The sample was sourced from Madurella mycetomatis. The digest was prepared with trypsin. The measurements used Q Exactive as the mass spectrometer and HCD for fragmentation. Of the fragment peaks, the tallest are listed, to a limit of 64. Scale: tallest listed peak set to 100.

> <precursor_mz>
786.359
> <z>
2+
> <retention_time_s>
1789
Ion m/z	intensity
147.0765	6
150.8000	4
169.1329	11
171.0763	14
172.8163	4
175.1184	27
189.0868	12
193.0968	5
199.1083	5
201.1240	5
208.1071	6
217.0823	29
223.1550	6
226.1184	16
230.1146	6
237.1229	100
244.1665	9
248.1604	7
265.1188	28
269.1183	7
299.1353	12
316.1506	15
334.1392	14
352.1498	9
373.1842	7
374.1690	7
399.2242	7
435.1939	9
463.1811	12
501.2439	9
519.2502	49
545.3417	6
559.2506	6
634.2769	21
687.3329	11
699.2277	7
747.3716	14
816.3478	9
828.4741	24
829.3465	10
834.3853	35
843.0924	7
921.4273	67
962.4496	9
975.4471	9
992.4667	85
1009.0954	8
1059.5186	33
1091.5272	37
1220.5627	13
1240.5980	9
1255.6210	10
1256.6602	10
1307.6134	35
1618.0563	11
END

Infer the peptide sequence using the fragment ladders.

Given a precursor m/z of 786.359 and a charge of 2+, the neutral mass equals 1570.703 Da.

y series, read from the C-terminus, starting from water plus a proton (19.018):
y1 175.1184: +156.1006 = R
y? 519.2502: +344.1318 = an unread stretch
y? 634.2769: +115.0267 = D
y? 747.3716: +113.0947 = L/I
y? 834.3853: +87.0137 = S
y? 921.4273: +87.0420 = S
y? 992.4667: +71.0394 = A
y? 1091.5272: +99.0605 = V
y? 1220.5627: +129.0355 = E
y? 1307.6134: +87.0507 = S
Interval from the last y ion to the full peptide (MH+): 264.10 = perhaps T + Y (order unknown)

The b ions, taken from the N-terminus, build up from a proton (1.007):
b2 265.1188: +264.1115 = perhaps T + Y (order unknown)
b3 352.1498: +87.0310 = S

So far the sequence reads [264.1115 Da]SEVASSLD[344.1318 Da]R, with masses in place of the unread parts. Mass does not tell L from I, so L stands for either.

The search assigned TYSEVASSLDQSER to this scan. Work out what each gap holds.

264.1115 = TY (calculated 264.111)
344.1318 = QSE (calculated 344.133)
Its calculated mass is 1570.711 Da, and the precursor gives 1570.703.

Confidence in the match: firm, 99%
Interpreted peaks: 175.1184 is y1; 519.2502 is y4; 634.2769 is y5; 747.3716 is y6; 834.3853 is y7; 921.4273 is y8; 992.4667 is y9; 1091.5272 is y10; 1220.5627 is y11; 1307.6134 is y12; 265.1188 is b2; 352.1498 is b3; 373.1842 is y3-H2O; 374.1690 is y3-NH3; 501.2439 is y4-H2O; 975.4471 is y9-NH3; 334.1392 is b3-H2O; 463.1811 is b4-H2O; 237.1229 is a2; 189.0868 is int SE-CO; 201.1240 is int SL; 217.0823 is int SE; 316.1506 is int SEV